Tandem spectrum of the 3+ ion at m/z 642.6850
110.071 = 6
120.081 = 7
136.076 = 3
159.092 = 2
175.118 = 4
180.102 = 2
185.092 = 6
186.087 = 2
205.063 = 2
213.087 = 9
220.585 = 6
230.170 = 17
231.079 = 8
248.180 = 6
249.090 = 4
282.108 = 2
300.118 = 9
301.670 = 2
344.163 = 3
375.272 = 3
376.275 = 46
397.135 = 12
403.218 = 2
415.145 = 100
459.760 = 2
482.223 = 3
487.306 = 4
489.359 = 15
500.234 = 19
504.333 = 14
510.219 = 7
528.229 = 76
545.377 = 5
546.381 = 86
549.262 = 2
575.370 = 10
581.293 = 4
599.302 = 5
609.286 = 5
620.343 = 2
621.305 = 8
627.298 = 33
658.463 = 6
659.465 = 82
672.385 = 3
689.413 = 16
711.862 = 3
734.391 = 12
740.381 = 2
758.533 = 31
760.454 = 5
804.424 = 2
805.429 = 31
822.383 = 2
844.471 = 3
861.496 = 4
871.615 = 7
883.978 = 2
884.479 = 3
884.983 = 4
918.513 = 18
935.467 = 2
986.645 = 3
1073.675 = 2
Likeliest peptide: (+229.16)-FEDIAIM(+15.99)TANAQK(+229.16)
Est. probability: 99%
Modified residues: a TMT 6/10/11-plex tag on the N-terminus, oxidation on M7 and a TMT 6/10/11-plex tag on K13 | Formula: C79[13C]8H142N18[15N]2O26S | Matched intensity: 24% | Bond coverage: 10 of 12 | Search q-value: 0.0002 | Protein: Iron-containing alcohol dehydrogenase (DQK91_21595, A0A6P1Z9T4) | Location: 357-369 | Protein's organism: Oceanidesulfovibrio marinus | Precursor neutral mass: 1925.033 Da | Order not shown by the fragments: F1-D3
Fragment ions: 120.081 -> immonium F, 230.170 -> tag ion, 376.275 -> y1, 487.306 -> y2-NH3, 504.333 -> y2, 575.370 -> y3, 621.305 -> b3, 672.385 -> y4-NH3, 689.413 -> y4, 734.391 -> b4, 760.454 -> y5, 805.429 -> b5, 844.471 -> y6-NH3, 861.496 -> y6, 918.513 -> b6

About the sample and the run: The sample was obtained from Oceanidesulfovibrio marinus. Recorded for this sample: run type: fraction series; strain: CS1; material: cells. Protease for the digest: trypsin. The instrument in this experiment was Q Exactive Plus; ions were fragmented by HCD.